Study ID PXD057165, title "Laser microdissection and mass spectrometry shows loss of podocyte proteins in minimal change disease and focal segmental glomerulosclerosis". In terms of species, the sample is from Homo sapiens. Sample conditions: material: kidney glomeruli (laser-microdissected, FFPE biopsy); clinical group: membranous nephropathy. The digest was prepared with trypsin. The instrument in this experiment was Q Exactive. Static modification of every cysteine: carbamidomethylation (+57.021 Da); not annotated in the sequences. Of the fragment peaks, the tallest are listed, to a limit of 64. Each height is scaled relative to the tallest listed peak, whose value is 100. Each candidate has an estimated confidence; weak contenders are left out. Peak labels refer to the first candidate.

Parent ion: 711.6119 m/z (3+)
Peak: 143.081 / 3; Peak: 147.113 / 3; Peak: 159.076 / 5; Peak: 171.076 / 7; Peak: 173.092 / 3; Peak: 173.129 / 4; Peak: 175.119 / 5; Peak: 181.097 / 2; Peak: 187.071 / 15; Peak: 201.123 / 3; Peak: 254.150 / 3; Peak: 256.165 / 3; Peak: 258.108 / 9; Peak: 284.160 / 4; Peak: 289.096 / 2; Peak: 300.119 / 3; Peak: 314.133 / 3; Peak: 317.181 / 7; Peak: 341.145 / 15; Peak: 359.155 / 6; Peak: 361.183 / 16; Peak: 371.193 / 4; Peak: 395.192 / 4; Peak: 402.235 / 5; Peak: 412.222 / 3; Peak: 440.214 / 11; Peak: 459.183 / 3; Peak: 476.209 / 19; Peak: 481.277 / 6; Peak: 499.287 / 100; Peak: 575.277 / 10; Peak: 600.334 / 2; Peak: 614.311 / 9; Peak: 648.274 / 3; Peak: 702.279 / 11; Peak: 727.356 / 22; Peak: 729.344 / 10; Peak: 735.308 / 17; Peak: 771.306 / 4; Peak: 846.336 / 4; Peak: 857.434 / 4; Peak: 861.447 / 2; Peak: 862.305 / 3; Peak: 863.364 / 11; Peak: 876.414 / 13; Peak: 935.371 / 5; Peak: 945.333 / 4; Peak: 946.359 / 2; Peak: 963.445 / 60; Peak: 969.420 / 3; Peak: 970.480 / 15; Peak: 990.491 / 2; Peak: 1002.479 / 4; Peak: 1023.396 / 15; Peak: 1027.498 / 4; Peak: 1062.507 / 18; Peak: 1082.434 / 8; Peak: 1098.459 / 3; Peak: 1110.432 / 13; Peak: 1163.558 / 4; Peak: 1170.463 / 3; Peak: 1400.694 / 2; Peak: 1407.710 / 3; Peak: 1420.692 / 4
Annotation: 476.209 (y4), 735.308 (y6), 361.183 (y3), 1023.396 (y8), 1110.432 (b8), 863.364 (y7), 702.279 (b5), 575.277 (y5), 1082.434 (a8), 359.155 (y6-H2O 2+), 175.119 (y1), 846.336 (y7-NH3), 862.305 (b6), 1170.463 (y9), 459.183 (y4-NH3), 181.097 (y3 2+)
Proposed sequence: WREDDCTFCQCVN[+0.9840]GER, probability 99%
Molecular formula: C85H125N27O32S3
Protein: Cysteine-rich motor neuron 1 protein (CRIM1, Q9NZV1)
Taxon: Homo sapiens
Precursor neutral mass: 2131.814 Da
Order not fixed by the main ion series: W1-D5, G14-E15